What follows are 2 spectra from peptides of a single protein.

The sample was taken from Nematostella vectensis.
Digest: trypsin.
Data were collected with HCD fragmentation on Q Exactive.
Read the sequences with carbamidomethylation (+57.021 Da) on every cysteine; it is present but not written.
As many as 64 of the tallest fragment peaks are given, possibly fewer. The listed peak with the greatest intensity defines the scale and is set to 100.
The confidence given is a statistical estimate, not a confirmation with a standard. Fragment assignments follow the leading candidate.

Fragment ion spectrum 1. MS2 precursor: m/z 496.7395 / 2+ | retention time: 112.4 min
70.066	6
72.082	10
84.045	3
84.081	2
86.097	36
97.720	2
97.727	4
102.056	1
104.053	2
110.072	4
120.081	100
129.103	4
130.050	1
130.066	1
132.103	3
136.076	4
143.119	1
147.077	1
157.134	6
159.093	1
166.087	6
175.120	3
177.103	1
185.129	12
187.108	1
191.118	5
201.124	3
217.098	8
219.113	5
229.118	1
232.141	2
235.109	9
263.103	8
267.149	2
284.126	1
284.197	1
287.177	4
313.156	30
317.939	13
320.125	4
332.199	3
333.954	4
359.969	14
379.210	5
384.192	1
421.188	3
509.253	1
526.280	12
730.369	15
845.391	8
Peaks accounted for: y1 +R (175.120); y2 +G (232.141); y3 +F (379.210); y4 +F (526.280); y6 +GF (730.369); y7 +D (845.391); b2 +FD (263.103); b3 +G (320.125); y4-NH3 (509.253); a2 (235.109); F immonium (120.081)
Match: FDGFFFGR
Conf.: firm

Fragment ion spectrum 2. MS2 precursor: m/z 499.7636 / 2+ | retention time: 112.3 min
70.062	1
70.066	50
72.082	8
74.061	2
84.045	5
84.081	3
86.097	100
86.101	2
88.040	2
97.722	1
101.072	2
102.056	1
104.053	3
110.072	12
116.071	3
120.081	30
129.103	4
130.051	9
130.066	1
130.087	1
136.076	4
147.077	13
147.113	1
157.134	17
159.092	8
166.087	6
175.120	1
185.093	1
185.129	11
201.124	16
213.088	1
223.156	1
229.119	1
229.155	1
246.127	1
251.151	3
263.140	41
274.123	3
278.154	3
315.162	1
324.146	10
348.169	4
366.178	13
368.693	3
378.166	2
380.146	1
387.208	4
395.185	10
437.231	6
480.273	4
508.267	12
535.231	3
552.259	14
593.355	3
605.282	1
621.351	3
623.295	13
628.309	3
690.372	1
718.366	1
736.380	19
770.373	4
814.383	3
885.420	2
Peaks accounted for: y1 +F (166.087); y2 +P (263.140); y3 +D (378.166); y5 +HI (628.309); y6 +W (814.383); y7 +A (885.420); b2 +IA (185.129); b4 +WH (508.267); b5 +I (621.351); b6 +D (736.380); b6++ (368.693); b6-H2O (718.366); a2 (157.134); a4 (480.273); a5 (593.355); internal-DP-CO (185.093); internal-ID-CO (201.124); internal-DP (213.088); internal-HI-CO (223.156); internal-ID (229.119); internal-HI (251.151); internal-WH (324.146); internal-HID (366.178); internal-AWH (395.185); internal-WHI (437.231); internal-WHID (552.259); P immonium (70.066); L/I immonium (86.097); D immonium (88.040); H immonium (110.072); F immonium (120.081); W immonium (159.092)
Match: IAWHIDPF
Conf.: firm

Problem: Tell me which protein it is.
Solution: Alpha-mannosidase (NEMVEDRAFT_v1g244860, A7SFA1).

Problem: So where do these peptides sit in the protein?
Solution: IAWHIDPF (168-175), FDGFFFGR (190-197).

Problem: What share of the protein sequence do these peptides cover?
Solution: 16 out of 1018 residues (2%).